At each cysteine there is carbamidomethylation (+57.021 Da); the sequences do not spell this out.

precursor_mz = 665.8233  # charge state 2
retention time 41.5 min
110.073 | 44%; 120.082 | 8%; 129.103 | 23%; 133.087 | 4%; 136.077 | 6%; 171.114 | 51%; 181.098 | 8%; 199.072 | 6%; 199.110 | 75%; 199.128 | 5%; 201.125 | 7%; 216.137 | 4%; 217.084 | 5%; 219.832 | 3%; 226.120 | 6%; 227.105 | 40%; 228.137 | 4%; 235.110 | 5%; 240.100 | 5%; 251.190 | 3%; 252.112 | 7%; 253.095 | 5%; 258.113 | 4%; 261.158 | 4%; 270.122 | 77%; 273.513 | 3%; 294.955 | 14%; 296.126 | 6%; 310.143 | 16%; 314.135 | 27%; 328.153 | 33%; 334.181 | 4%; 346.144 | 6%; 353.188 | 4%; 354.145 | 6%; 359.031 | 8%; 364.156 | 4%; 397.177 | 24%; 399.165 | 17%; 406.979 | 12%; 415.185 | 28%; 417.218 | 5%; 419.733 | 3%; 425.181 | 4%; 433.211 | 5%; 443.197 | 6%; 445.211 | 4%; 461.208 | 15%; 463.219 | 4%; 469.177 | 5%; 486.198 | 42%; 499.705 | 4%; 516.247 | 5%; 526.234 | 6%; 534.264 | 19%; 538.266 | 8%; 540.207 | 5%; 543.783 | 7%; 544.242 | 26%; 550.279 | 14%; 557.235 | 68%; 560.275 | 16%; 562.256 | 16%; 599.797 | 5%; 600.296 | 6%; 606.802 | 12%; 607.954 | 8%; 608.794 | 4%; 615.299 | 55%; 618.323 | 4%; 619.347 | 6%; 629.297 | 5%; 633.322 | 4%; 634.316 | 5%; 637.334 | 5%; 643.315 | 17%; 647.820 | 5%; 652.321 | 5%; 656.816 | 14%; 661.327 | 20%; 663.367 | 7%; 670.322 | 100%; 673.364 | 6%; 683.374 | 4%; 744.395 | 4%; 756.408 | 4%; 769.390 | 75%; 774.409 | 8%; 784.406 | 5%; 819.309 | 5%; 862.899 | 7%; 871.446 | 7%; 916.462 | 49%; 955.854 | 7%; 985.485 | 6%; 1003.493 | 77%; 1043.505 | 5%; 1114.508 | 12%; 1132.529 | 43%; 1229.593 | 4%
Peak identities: 110.073 is immonium H | 120.082 is immonium F | 171.114 is a2 | 181.098 is b2-H2O | 199.072 is internal ES-H2O | 199.110 is b2 | 217.084 is internal ES | 227.105 is internal PE | 235.110 is internal SF | 252.112 is y2-H2O | 253.095 is y2-NH3 | 270.122 is y2 | 296.126 is internal PES-H2O | 310.143 is b3-H2O | 314.135 is internal PES | 328.153 is b3 | 334.181 is internal SFV | 346.144 is internal ESF-H2O | 354.145 is internal SEH | 364.156 is internal ESF | 397.177 is b4-H2O | 399.165 is y3 | 415.185 is b4 | 425.181 is internal ASEH | 461.208 is internal PESF | 463.219 is internal ESFV | 469.177 is y4-NH3 | 486.198 is y4 | 534.264 is a5 | 540.207 is y5-NH3 | 544.242 is b5-H2O | 557.235 is y5 | 560.275 is internal PESFV | 562.256 is b5 | 599.797 is b11²⁺ | 600.296 is b11²⁺ iso1 | 615.299 is y11²⁺ | 643.315 is b6-H2O | 656.816 is precursor-H2O²⁺ | 661.327 is b6 | 670.322 is y6 | 673.364 is internal PESFVL | 769.390 is y7 | 774.409 is b7 | 916.462 is y8 | 985.485 is y9-H2O | 1003.493 is y9 | 1043.505 is b10-H2O | 1132.529 is y10 | 1229.593 is y11
Proposed sequence: TPESFVLASEHN (99%)
PTMs: none; Matched intensity: 79%; Bonds covered: 11 of 11; Protein: Tyrosine-protein phosphatase non-receptor type 12 (PTPN12, Q05209); Protein positions: 681-692; Species: Homo sapiens; Order not fixed by the main ion series: none

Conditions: The sample originates from Homo sapiens. MS2 fragmentation method: HCD.